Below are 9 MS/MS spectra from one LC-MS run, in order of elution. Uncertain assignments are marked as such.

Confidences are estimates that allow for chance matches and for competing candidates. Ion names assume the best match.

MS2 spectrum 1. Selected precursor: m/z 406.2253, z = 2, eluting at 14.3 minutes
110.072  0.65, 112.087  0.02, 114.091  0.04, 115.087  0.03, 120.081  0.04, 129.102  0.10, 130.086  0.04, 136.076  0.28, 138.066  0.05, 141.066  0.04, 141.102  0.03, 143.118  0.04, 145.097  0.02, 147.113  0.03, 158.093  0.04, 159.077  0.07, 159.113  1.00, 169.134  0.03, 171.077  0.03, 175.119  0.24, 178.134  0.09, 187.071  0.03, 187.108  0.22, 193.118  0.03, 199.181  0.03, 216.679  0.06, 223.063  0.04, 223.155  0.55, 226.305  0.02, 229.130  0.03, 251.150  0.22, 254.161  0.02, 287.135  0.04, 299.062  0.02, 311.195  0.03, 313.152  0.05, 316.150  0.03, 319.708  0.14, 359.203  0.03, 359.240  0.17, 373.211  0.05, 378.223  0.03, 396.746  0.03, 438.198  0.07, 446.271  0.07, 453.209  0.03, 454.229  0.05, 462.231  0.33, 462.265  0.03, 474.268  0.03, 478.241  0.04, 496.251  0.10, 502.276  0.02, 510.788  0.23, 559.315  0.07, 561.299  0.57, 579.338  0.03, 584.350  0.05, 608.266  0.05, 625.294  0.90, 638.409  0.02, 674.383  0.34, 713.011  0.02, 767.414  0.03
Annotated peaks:
mz,ion
175.119,y1+ +R
359.240,y3+ +LA
474.268,y4+ +D
561.299,y5+ +S
674.383,y6+ +I
251.150,b2+ +HI
453.209,b4+ +SD
158.093,y1-NH3+
229.130,y2-NH3+
223.155,a2+
316.150,int. ISD
110.072,imm H
112.087,imm R-NH3
Rank 1: HISDLAR (very likely)
Share of listed intensity explained: 37%
Order not fixed by the main ion series: L5-A6

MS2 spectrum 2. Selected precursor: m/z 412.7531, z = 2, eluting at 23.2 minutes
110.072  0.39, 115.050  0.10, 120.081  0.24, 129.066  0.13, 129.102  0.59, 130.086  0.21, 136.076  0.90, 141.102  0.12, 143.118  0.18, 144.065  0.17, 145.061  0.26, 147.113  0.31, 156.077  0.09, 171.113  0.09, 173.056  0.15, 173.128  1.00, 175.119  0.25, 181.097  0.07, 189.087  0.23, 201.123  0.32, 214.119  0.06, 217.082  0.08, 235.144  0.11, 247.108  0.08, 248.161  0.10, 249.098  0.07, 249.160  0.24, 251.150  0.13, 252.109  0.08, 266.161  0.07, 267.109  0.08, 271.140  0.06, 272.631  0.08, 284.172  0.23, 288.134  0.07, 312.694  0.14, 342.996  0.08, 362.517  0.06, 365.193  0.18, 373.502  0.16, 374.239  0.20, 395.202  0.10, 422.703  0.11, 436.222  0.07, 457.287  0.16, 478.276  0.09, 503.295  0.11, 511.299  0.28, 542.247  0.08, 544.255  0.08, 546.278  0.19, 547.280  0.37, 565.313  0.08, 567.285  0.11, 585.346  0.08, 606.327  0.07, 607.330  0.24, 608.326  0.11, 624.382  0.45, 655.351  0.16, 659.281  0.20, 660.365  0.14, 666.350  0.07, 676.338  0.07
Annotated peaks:
mz,ion
147.113,y1+ +K
374.239,y3+ +NL
511.299,y4+ +H
624.382,y5+ +I
312.694,y5++
201.123,b2+ +SI
565.313,b5+ +IHN
129.102,y1-H2O+
130.086,y1-NH3+
173.128,a2+
365.193,int. IHN
478.276,int. IIHN
110.072,imm H
Rank 1: SIIHNLK (likely)

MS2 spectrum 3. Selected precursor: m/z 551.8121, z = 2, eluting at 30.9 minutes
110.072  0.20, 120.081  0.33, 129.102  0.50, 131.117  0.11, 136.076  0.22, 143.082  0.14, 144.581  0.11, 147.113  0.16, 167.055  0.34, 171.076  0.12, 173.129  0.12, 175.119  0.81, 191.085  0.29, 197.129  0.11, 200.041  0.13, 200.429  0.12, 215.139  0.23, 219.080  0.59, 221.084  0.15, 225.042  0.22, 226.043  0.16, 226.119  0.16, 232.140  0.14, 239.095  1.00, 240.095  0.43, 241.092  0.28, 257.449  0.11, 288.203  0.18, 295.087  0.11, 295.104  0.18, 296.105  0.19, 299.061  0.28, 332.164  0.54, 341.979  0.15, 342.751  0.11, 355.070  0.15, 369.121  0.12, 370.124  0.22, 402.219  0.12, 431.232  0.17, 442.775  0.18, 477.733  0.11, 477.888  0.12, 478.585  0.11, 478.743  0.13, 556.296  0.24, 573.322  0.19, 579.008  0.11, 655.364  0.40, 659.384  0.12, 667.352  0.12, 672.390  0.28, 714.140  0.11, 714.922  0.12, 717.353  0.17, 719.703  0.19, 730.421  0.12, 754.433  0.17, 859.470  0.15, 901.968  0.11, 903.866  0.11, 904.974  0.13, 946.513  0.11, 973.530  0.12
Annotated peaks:
mz,ion
175.119,y1+ +R
573.322,y5+
672.390,y6+ +V
442.775,y8++ +LV
219.080,b2+ +SM
332.164,b3+ +L
431.232,b4+ +V
556.296,y5-NH3+
655.364,y6-NH3+
754.433,y7-NH3+
191.085,a2+
Rank 1: SMLVVGANRR (likely)

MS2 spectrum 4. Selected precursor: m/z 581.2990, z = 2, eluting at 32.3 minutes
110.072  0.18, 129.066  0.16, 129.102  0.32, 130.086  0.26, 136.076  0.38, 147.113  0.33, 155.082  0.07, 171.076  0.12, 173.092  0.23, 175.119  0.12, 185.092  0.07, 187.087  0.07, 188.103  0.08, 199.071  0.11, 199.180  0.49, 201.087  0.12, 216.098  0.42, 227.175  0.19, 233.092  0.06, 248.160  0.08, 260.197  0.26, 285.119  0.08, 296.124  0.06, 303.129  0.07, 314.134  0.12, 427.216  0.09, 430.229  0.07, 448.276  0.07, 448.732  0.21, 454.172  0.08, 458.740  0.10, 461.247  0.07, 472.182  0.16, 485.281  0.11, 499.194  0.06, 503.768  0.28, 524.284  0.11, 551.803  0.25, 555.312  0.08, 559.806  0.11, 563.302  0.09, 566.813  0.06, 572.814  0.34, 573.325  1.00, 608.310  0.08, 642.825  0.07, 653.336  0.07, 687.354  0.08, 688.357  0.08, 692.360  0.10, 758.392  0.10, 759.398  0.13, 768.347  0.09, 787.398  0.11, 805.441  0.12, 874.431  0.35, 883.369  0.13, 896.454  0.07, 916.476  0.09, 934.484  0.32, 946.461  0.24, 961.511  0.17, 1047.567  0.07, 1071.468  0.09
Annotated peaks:
mz,ion
147.113,y1+ +K
961.511,y7+
201.087,b2+ +AE
129.102,y1-H2O+
130.086,y1-NH3+
173.092,a2+
Rank 1: AEGTDIK(gg)WK (long shot)

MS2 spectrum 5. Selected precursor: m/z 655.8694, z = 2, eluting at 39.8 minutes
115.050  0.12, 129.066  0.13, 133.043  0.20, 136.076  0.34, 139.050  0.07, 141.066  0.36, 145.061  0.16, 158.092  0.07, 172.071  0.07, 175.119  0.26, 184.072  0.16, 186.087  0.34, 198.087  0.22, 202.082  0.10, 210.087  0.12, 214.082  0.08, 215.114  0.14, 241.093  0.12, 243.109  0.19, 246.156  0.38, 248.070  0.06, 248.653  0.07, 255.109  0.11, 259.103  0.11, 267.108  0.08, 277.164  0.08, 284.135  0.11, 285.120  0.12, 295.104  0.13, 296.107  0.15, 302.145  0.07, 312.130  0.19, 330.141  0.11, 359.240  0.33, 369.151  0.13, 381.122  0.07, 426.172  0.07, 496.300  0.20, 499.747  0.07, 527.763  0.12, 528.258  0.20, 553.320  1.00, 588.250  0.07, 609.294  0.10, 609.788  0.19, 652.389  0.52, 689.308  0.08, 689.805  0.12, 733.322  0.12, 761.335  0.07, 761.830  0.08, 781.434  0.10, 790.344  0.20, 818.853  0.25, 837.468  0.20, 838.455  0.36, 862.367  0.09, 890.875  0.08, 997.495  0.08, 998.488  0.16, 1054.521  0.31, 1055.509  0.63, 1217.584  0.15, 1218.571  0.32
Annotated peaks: -
Rank 1: none found
A peptide near this m/z would explain some peaks: GGAGSGGGSC(cam)YGC(cam)GQVGHLAR, charge 3, m/z 655.62; its peaks: b2+ 115.050, y1+ 175.119, b3+ 186.087, b4+ 243.109, y2+ 246.156, b5+ 330.141, y3+ 359.240, y4+ 496.300, y5+ 553.320, y6+ 652.389, y8+ 837.468, y9+ 997.495, y10+ 1054.521, y11+ 1217.584

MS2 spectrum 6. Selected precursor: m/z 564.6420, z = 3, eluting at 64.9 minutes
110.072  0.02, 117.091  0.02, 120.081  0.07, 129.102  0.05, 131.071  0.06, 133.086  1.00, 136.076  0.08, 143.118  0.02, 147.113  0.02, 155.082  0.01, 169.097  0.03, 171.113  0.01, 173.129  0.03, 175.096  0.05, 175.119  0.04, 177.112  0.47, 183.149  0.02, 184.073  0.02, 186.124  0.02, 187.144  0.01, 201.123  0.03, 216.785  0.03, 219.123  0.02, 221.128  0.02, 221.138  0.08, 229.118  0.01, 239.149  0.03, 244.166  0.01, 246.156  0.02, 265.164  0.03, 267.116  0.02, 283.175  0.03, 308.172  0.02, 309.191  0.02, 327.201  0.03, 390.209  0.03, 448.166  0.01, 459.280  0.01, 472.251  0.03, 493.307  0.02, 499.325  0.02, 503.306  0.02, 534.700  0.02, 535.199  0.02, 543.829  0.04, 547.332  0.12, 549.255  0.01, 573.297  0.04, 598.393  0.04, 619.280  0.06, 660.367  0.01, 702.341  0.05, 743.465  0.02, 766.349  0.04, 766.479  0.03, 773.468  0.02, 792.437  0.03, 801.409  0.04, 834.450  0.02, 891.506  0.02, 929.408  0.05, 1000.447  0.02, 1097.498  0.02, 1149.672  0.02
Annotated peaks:
mz,ion
175.119,y1+ +R
246.156,y2+ +A
472.251,y4+ +PE
573.297,y5+ +T
702.341,y6+ +E
801.409,y7+ +V
308.172,b3+ +GHI
792.437,b9+
891.506,b10+ +V
110.072,imm H
Rank 1: GHIISLGGGVVETPEAR (very likely)
Share of listed intensity explained: 9%
Order not fixed by the main ion series: G1-I3, I4-G9, P14-E15

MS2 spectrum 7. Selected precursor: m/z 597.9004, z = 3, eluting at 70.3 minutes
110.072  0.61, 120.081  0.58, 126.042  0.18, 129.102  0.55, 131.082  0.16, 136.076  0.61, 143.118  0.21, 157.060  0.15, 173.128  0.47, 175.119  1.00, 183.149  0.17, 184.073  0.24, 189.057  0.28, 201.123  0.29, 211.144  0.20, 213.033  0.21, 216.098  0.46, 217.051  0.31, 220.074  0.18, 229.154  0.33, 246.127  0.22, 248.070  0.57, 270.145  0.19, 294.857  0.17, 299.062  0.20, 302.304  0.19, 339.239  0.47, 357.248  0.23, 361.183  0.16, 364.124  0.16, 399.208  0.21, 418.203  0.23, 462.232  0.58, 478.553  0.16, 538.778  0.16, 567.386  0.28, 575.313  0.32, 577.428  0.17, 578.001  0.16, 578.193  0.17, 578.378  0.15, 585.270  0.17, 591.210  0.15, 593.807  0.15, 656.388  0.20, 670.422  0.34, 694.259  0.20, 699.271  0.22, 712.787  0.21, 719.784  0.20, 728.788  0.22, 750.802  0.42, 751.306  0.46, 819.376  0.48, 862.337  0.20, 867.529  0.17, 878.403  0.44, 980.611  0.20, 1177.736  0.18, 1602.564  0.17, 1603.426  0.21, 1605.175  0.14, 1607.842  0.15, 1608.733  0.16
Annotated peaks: -
Rank 1: unidentified

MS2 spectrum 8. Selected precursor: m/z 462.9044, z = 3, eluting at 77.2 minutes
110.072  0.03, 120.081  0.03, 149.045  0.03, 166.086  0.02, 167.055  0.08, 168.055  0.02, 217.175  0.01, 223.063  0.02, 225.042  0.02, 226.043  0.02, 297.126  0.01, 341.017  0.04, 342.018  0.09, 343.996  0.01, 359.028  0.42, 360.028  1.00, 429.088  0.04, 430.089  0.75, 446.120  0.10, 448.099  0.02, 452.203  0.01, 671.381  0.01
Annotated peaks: -
Rank 1: no peptide assigned

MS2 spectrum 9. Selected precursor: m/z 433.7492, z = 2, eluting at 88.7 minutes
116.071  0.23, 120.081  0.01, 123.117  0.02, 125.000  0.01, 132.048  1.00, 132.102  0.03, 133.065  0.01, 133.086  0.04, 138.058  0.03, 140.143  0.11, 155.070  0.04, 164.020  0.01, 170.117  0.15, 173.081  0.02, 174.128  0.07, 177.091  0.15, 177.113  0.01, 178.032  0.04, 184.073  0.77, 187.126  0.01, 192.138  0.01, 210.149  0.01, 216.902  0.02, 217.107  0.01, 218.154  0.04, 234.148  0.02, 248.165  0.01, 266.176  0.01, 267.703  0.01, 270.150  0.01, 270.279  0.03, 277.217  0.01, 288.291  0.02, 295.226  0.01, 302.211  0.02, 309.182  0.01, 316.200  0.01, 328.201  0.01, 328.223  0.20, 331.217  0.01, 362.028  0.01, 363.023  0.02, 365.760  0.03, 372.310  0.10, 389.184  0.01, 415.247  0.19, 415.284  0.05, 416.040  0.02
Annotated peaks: -
Rank 1: unidentified

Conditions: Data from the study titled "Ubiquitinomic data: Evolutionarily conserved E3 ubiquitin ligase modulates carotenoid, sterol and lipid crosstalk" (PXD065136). Species of origin: Phaffia rhodozyma. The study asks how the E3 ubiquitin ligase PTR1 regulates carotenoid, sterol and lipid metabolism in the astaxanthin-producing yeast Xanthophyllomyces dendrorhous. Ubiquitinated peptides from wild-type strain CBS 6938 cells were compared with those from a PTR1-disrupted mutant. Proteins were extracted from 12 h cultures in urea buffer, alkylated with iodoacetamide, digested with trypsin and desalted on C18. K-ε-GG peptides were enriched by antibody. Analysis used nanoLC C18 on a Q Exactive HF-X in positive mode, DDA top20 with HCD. Proteolysis was carried out with trypsin. MS instrument: Q Exactive HF-X | fragmentation: HCD.